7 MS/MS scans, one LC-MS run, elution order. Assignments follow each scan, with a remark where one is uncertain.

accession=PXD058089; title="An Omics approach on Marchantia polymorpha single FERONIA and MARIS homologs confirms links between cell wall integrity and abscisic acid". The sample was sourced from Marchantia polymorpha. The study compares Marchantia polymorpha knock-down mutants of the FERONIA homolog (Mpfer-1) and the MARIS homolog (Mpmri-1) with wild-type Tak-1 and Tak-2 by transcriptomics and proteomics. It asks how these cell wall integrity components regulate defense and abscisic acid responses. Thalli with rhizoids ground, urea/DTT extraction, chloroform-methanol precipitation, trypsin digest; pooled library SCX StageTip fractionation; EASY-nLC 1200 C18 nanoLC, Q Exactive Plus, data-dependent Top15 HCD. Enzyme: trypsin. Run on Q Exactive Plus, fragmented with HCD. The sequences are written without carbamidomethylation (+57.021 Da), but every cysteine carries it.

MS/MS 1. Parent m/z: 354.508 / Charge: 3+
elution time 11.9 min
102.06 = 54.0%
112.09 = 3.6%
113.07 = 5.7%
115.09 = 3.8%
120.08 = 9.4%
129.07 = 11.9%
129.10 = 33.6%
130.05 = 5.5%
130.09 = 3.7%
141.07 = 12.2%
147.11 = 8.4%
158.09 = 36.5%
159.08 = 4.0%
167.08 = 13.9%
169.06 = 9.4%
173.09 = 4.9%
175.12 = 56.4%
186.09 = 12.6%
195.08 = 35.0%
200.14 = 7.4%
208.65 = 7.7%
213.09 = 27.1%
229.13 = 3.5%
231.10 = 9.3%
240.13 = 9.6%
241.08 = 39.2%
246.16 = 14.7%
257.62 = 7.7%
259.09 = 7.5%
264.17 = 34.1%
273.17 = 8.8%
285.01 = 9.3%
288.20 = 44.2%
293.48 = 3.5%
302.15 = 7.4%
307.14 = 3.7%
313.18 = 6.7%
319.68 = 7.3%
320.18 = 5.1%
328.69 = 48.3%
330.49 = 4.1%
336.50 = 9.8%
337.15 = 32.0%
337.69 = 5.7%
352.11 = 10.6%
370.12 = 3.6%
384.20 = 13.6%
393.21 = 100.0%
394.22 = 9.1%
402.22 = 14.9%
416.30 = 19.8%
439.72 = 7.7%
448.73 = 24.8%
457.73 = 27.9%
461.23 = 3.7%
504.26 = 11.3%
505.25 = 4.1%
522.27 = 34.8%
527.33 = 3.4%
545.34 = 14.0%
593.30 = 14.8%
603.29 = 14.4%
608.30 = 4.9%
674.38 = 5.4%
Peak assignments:
y1 175.12
y2 288.20
y3 416.30
y3^2+ 208.65
y4 545.34
y4^2+ 273.17
y5 674.38
y5^2+ 337.69
y6^2+ 402.22
b2 259.09
y1-NH3 158.09
y3-NH3^2+ 200.14
y4-H2O 527.33
y4-H2O^2+ 264.17
y5-H2O^2+ 328.69
y6-H2O^2+ 393.21
y7-H2O^2+ 457.73
b2-H2O 241.08
b3-H2O 370.12
a1 102.06
a2 231.10
imm. R-NH3 112.09
Ranking:
  EEEEEKIR, 50%
  EEEEEKLR, 50%
These differ only by I and L, which have the same mass.

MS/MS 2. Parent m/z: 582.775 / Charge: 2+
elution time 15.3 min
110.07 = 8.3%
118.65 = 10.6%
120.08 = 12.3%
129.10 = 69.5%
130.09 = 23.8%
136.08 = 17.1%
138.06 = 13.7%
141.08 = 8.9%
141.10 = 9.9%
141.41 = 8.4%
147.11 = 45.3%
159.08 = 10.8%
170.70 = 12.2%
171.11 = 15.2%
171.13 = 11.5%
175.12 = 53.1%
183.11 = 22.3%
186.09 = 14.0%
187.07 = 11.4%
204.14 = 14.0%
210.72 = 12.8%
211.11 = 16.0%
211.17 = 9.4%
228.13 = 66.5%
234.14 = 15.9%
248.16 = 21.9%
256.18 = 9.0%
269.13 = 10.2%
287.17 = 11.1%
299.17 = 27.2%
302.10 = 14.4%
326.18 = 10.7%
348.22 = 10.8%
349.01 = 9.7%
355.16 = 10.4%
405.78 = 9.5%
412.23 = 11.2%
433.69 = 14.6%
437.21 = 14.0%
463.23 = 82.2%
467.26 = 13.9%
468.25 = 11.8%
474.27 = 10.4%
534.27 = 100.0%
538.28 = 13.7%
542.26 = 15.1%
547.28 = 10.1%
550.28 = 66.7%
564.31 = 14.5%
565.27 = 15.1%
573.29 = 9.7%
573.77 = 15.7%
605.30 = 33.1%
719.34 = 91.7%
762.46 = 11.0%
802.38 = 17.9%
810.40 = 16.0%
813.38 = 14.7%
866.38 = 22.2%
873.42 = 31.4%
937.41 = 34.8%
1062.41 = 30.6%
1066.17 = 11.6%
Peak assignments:
y1 175.12
y5 463.23
y6 534.27
y7 605.30
y8 719.34
y9 866.38
y9^2+ 433.69
y10 937.41
b2 228.13
b3 299.17
y9-CH4SO 802.38
y10-CH4SO 873.42
b2-NH3 211.11
parent-H2O^2+ 573.77
internal-NA 186.09
Ranking:
  LNAM(+15.99)NAAGSSGR, 99%
Intensity explained: 45%

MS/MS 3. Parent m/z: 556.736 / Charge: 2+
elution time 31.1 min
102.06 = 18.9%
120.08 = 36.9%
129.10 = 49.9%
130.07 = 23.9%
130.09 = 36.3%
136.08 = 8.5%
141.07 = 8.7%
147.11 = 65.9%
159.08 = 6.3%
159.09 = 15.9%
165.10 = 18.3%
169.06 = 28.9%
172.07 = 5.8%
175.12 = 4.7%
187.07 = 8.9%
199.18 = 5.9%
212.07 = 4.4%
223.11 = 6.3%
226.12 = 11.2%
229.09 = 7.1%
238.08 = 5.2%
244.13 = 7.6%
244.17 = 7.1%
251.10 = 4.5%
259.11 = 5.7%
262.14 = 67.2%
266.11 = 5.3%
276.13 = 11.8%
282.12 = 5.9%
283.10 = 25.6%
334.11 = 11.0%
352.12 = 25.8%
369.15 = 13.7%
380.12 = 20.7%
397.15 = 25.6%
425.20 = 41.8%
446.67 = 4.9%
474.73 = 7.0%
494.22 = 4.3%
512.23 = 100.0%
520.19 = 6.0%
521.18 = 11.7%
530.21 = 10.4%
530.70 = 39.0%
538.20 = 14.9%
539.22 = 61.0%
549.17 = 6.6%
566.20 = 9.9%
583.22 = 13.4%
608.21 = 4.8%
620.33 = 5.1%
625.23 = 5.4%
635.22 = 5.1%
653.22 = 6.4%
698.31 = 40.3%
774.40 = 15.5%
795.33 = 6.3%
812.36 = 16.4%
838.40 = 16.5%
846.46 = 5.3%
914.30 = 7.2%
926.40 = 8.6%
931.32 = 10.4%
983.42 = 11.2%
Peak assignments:
y1 147.11
y2 262.14
y3 425.20
y4 512.23
y5 698.31
y6 812.36
y7 926.40
y8 983.42
b2 187.07
y1-H2O 129.10
y1-NH3 130.09
y2-H2O 244.13
y4-H2O 494.22
y6-NH3 795.33
b2-H2O 169.06
b3-H2O 283.10
b4-H2O 397.15
b5-H2O 583.22
a1 102.06
a2 159.08
internal-GN 172.07
internal-SY-CO 223.11
internal-NN 229.09
internal-SY 251.10
imm. Y 136.08
imm. W 159.09
Ranking:
  EGNNWSYDK, 99%
Intensity explained: 57%

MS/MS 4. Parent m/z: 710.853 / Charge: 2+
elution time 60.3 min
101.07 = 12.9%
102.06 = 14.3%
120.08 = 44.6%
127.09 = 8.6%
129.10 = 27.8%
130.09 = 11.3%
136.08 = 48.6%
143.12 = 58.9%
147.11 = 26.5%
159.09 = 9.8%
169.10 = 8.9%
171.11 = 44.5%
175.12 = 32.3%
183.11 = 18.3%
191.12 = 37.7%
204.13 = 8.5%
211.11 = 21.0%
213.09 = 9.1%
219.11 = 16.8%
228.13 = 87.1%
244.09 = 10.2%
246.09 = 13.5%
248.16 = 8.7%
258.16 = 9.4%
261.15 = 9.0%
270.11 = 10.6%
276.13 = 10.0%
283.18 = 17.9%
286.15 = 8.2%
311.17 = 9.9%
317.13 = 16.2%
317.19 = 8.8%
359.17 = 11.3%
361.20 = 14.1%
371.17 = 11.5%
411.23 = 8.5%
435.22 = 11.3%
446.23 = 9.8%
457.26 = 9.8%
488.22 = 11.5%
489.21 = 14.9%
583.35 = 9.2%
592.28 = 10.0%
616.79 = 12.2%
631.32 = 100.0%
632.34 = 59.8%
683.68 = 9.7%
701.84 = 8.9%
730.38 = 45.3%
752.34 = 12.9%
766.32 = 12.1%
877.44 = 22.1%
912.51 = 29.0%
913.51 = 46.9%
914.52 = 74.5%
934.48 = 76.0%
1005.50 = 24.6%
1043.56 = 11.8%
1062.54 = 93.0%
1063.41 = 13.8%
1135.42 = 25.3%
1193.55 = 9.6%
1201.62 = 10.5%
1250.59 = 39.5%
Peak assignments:
y1 175.12
y3 317.19
y4 446.23
y6 631.32
y7 730.38
y8 877.44
y9 934.48
y10 1005.50
y11 1062.54
y12 1193.55
y13 1250.59
b2 171.11
b3 228.13
b4 359.17
y13-H2O^2+ 616.79
a2 143.12
parent-H2O^2+ 701.84
internal-GMG 246.09
internal-AGF 276.13
internal-GMGA 317.13
imm. Q 101.07
imm. E 102.06
imm. F 120.08
Ranking:
  AVGMGAGFVGQEAAR, 99%
Intensity explained: 52%

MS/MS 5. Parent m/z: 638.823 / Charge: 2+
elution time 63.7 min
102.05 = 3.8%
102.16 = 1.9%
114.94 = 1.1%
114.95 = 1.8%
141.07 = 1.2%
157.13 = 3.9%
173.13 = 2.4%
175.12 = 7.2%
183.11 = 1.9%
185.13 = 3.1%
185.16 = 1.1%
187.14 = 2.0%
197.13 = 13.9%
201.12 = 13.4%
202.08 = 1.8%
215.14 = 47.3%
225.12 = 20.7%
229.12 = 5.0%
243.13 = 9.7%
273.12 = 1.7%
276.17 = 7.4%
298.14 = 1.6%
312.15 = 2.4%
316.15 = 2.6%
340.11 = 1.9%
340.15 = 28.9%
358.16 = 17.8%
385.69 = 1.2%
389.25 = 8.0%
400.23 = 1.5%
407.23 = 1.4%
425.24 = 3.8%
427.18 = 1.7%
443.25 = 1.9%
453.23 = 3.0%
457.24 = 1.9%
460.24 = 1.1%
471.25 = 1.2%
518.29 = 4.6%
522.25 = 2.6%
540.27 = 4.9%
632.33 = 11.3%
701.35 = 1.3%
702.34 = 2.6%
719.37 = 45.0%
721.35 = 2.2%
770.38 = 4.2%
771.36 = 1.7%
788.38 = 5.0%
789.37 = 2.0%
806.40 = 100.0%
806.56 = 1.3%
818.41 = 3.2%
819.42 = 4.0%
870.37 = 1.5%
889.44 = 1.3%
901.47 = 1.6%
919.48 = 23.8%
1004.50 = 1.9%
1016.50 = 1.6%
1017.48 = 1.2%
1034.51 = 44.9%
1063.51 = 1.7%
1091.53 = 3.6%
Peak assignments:
y1 175.12
y2 276.17
y3 389.25
y4 518.29
y5 632.33
y6 719.37
y7 806.40
y8 919.48
y9 1034.51
b2 243.13
b3 358.16
b4 471.25
y6-H2O 701.35
y6-NH3 702.34
y7-H2O 788.38
y7-NH3 789.37
y8-H2O 901.47
y9-H2O 1016.50
y9-NH3 1017.48
b2-H2O 225.12
b3-H2O 340.15
b4-H2O 453.23
b5-H2O 540.27
a1 102.05
a2 215.14
a4 443.25
internal-LS-CO 173.13
internal-LS-H2O 183.11
internal-LS 201.12
internal-SN 202.08
internal-LD 229.12
internal-DLS-H2O 298.14
internal-DLS 316.15
Ranking:
  ELDLSSNELTR, 99%
Intensity explained: 85%

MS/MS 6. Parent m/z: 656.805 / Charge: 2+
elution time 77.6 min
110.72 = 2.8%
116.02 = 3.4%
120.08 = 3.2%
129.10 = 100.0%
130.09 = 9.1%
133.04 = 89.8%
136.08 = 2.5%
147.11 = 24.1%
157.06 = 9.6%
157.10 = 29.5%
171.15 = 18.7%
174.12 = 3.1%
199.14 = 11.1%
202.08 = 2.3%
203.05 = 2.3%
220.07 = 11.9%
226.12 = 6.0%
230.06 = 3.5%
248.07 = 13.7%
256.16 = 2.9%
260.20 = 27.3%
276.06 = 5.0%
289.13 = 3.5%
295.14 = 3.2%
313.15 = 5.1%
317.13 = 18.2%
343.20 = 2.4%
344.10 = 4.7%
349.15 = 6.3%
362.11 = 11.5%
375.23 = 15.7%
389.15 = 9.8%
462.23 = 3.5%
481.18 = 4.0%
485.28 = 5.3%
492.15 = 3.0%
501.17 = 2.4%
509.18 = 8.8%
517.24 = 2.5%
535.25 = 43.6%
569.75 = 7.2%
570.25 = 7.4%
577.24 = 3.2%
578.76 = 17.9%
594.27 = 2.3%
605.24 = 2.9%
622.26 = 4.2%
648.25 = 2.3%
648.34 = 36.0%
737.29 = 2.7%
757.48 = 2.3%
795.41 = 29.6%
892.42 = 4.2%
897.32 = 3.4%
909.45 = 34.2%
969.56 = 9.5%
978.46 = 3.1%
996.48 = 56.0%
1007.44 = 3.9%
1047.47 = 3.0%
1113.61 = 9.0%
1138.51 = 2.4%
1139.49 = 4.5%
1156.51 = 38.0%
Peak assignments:
y1 147.11
y2 260.20
y3 375.23
y4 535.25
y5 648.34
y6 795.41
y7 909.45
y8 996.48
y9 1156.51
y9^2+ 578.76
b2 157.10
b3 317.13
y1-NH3 130.09
y4-H2O 517.24
y7-NH3 892.42
y8-H2O 978.46
y9-H2O 1138.51
y9-NH3 1139.49
y9-H2O^2+ 569.75
y9-NH3^2+ 570.25
b5-NH3 501.17
b6-NH3 648.25
a2 129.10
a3 289.13
internal-SN 202.08
internal-CS-CO 220.07
internal-CS-H2O 230.06
internal-CS 248.07
internal-CD 276.06
internal-CSN-H2O 344.10
internal-SNF 349.15
internal-CSN 362.11
internal-LCD 389.15
internal-SNFL 462.23
internal-CSNF 509.18
imm. F 120.08
imm. C(cam) 133.04
Ranking:
  GVCSNFLCDLK, 99%
Intensity explained: 84%
Another precursor seems to contribute: VVGSPDLDVALVK (2+, m/z 656.38): b2 199.14, b3 256.16, b4 343.20, y7 757.48, y9 969.56, y11 1113.61

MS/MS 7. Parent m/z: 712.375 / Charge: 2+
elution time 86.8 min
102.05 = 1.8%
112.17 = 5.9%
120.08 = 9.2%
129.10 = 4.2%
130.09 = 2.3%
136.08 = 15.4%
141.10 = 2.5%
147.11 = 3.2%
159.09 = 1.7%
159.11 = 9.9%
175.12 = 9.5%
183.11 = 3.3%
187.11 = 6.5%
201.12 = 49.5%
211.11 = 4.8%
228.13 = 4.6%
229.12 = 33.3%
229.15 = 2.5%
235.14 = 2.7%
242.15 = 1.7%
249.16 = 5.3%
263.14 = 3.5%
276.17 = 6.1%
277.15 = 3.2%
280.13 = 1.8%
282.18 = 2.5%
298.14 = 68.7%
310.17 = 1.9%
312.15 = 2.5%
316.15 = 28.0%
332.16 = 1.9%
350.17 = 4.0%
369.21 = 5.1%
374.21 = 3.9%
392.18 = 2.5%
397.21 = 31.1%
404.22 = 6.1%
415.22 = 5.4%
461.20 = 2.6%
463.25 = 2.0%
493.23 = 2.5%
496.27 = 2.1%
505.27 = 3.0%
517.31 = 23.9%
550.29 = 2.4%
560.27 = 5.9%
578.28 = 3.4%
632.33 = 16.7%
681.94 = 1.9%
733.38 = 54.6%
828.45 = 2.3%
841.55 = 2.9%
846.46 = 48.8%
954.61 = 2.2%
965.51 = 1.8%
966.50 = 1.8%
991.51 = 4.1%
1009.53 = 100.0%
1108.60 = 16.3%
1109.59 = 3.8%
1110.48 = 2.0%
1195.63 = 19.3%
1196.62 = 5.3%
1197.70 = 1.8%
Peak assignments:
y1 175.12
y2 276.17
y3 404.22
y4 517.31
y5 632.33
y6 733.38
y7 846.46
y8 1009.53
y8^2+ 505.27
y9 1108.60
y10 1195.63
b2 229.12
b3 316.15
b4 415.22
b5 578.28
y7-H2O 828.45
b2-H2O 211.11
b3-H2O 298.14
b4-H2O 397.21
b5-H2O 560.27
a2 201.12
a5 550.29
internal-SV-CO 159.11
internal-SV 187.11
internal-VY-CO 235.14
internal-LQ 242.15
internal-YL-CO 249.16
internal-VY 263.14
internal-YL 277.15
internal-SVY-H2O 332.16
internal-SVY 350.17
internal-LSVY 463.25
internal-YLTD 493.23
imm. Y 136.08
Ranking:
  DLSVYLTDLQTR, 99%
Intensity explained: 86%